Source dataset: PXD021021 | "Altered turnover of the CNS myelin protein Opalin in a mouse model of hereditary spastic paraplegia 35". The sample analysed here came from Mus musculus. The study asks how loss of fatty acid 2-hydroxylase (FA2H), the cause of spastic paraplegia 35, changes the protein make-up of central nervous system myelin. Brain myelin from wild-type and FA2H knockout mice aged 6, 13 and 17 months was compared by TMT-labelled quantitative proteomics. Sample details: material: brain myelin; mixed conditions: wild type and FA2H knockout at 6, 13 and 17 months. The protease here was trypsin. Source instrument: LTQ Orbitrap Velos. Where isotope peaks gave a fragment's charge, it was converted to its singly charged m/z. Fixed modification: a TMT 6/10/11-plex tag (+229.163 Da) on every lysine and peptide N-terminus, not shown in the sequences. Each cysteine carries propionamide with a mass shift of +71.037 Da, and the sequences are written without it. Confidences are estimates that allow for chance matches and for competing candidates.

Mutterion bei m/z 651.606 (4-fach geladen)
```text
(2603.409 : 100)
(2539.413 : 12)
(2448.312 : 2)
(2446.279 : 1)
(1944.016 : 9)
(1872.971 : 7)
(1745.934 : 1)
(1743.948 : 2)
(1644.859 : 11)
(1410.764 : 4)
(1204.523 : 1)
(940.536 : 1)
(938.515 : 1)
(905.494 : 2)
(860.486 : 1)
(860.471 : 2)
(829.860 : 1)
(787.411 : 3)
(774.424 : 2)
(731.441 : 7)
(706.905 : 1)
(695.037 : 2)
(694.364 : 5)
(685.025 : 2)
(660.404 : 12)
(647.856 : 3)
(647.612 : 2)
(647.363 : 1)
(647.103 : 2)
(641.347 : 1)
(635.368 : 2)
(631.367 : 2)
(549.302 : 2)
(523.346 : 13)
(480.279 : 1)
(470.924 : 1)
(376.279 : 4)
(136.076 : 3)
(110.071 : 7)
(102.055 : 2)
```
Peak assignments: 102.055 Imm-E, 110.071 Imm-H, 136.076 Imm-Y, 376.279 y1, 480.279 y6(2+), 523.346 y2, 647.103 p-H2O(4+), 660.404 y3, 694.364 b16(3+), 731.441 y4, 787.411 b11(2+), 860.486 y5, 1410.764 b10, 1644.859 b12, 1743.948 b13, 1872.971 b14, 1944.016 b15, 2603.409 p
Call: VVDRPM(+15.99)LPQEYAVEAHFK
Assignment confidence: strong, 90%
Modifications: oxidation on M6; Bonds covered: 8 of 17; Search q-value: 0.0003; Source protein: ArfGAP with dual PH domains 1 (Adap1, E9PY16); Residues: 354-371; Residues the ladder does not order: V1-E10